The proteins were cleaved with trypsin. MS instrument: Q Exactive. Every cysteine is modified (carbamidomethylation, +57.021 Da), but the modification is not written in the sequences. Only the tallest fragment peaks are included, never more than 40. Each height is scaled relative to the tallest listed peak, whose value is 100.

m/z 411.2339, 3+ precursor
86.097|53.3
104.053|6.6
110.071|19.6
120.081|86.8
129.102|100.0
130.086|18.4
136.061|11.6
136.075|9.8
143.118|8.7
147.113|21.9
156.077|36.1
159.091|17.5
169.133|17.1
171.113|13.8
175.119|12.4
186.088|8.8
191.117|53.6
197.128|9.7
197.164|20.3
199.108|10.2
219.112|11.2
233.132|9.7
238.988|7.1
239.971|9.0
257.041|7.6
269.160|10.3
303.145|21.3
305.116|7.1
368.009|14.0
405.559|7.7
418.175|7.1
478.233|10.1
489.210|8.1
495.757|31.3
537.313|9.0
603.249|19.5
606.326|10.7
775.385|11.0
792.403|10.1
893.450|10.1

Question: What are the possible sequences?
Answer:
1) KIPTWKEMAK (confident)

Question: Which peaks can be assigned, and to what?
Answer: 86.10 is imm. L/I; 104.05 is imm. M; 129.10 is y1-18; 130.09 is y1-17; 147.11 is y1; 159.09 is imm. W; 405.56 is prec-17^3; 478.23 is y4; 495.76 is y8^2; 606.33 is y5; 775.39 is y6-17; 792.40 is y6; 893.45 is y7

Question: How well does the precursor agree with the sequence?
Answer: m/z (calc) = 411.2338; error = +0.3 ppm.

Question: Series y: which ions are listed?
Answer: y1, y4, y5, y6, y7 and y8.

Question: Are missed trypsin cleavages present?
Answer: Total missed: 2 (after K1 and K6).